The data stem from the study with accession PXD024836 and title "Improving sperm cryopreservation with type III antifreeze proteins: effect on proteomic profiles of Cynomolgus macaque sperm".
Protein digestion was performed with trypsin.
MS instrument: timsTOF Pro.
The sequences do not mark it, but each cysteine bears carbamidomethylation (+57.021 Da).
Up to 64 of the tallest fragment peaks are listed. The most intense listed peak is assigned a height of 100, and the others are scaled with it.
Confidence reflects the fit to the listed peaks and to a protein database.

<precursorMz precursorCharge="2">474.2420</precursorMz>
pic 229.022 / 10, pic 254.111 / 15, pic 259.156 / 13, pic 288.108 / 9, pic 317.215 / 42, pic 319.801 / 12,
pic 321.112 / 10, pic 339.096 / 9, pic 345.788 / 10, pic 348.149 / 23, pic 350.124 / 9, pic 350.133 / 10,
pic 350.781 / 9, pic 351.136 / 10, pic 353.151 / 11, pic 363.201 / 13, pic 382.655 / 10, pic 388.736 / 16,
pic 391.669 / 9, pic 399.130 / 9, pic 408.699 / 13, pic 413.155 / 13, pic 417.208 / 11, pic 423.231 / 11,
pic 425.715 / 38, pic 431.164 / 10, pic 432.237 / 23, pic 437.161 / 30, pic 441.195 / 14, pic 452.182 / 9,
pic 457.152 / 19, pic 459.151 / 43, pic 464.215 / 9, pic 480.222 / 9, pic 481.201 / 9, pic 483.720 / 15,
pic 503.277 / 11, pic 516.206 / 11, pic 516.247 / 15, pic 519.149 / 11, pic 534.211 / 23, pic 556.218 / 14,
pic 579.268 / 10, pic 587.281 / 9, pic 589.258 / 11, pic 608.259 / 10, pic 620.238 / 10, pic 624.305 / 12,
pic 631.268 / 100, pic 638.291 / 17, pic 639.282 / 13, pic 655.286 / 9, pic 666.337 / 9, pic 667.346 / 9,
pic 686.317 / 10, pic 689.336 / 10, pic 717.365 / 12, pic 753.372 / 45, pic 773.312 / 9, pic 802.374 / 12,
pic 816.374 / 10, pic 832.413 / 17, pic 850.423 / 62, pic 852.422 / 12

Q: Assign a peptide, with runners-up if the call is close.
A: PPSYADLGK - very high

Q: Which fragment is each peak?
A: 631.268 [b6], 850.423 [y8], 753.372 [y7], 317.215 [y3], 425.715 [y8^2], 437.161 [internal-SYAD], 432.237 [y4], 348.149 [internal-PSY], 534.211 [internal-PSYAD], 832.413 [y8-18], 516.247 [b5], 417.208 [y8-17^2], 503.277 [y5], 350.133 [internal-YAD], 666.337 [y6]

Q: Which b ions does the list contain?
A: b5 and b6.

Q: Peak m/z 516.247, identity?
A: Assignment for m/z 516.247: b5, i.e. the first 5 residues (PPSYA), charge 1+.

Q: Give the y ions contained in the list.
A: y3, y4, y5, y6, y7 and y8.